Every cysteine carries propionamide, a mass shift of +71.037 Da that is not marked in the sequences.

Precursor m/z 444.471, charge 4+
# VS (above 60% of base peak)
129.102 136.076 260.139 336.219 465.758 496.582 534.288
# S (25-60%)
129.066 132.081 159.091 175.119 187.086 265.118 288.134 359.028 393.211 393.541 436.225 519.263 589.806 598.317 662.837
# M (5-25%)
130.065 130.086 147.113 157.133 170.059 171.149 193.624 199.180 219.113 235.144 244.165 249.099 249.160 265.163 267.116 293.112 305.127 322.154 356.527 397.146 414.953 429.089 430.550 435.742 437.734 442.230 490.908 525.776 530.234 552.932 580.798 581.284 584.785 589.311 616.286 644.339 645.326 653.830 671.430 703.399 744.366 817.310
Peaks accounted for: 175.12: y1, 671.43: y5, 336.22: y5++, 465.76: y8++, 534.29: y9++, 356.53: y9+++, 598.32: y10++, 662.84: y11++, 442.23: y11+++, 744.37: y12++, 496.58: y12+++, 288.13: b2, 525.78: y9-NH3++, 589.31: y10-H2O++, 589.81: y10-NH3++, 653.83: y11-H2O++, 260.14: a2, 265.12: YE-CO internal, 293.11: YE internal, 397.15: HGSD internal, 136.08: immonium Y, 159.09: immonium W
Possible sequences: {"TWYEQHGSDLNLRR": "99%"}
Modifications: none; Elemental formula: C77H115N25O24; Explained intensity: 54%; Backbone bonds with an ion: 7 of 13; Taxon: Bos taurus; Neutral mass: 1773.855 Da; Residues whose order the peaks leave open: T1-W2, G7-D9, L10-R13

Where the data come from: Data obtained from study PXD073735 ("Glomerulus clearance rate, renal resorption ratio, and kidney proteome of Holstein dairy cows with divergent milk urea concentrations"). Sample origin: Bos taurus. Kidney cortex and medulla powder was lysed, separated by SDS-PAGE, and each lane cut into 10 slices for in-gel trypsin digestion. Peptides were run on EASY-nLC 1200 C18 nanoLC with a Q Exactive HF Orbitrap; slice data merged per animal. The sample: strain: German Holstein; material: kidney cortex and medulla; medium: total mixed ration, 15% crude protein. Digestion: trypsin. Source instrument: Q Exactive HF.